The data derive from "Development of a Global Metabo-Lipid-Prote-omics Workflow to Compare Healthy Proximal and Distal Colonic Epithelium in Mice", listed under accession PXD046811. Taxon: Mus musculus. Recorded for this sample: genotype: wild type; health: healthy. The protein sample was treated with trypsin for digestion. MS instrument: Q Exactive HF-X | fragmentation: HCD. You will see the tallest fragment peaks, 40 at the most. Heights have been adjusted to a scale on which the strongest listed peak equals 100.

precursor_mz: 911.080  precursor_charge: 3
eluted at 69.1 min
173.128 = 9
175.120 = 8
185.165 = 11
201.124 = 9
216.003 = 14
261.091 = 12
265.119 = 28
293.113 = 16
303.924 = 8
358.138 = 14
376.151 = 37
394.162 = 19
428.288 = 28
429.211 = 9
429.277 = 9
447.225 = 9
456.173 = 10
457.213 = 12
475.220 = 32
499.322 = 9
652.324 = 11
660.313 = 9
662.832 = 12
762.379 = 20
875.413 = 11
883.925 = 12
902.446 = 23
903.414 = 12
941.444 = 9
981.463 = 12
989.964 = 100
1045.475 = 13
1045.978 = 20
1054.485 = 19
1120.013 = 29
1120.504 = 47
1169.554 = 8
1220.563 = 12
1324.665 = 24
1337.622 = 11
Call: EYTVMEPDQDGAAPSHTHIYQWR
Confidence in the match: 99%
Could also be: none close
Calculated mass: 2730.2133 Da | Matched intensity: 69% | Bond coverage: 11 of 22 | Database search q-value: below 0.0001 | Source protein: Nidogen-1 (Nid1, P10493) | Taxon: Mus musculus | Precursor neutral mass: 2730.218 Da | Order taken from the database: E1-Y2, Q9-D10, G11-A13, P14-I19, Y20-W22
Annotation:
m/z 173.128: int(TV-CO)
m/z 175.120: y1
m/z 201.124: int(TV)
m/z 261.091: int(ME)
m/z 265.119: a2
m/z 293.113: b2
m/z 376.151: b3-H2O
m/z 394.162: b3
m/z 456.173: int(PDQD)
m/z 457.213: int(VMEP)
m/z 475.220: b4-H2O
m/z 652.324: y4
m/z 662.832: y10++
m/z 762.379: y13++
m/z 875.413: y15-NH3++
m/z 883.925: y15++
m/z 941.444: y16++
m/z 981.463: y17-NH3++
m/z 989.964: y17++
m/z 1045.475: y18-H2O++
m/z 1045.978: y18-NH3++
m/z 1054.485: y18++
m/z 1120.013: y19++
m/z 1169.554: y20++
m/z 1324.665: y10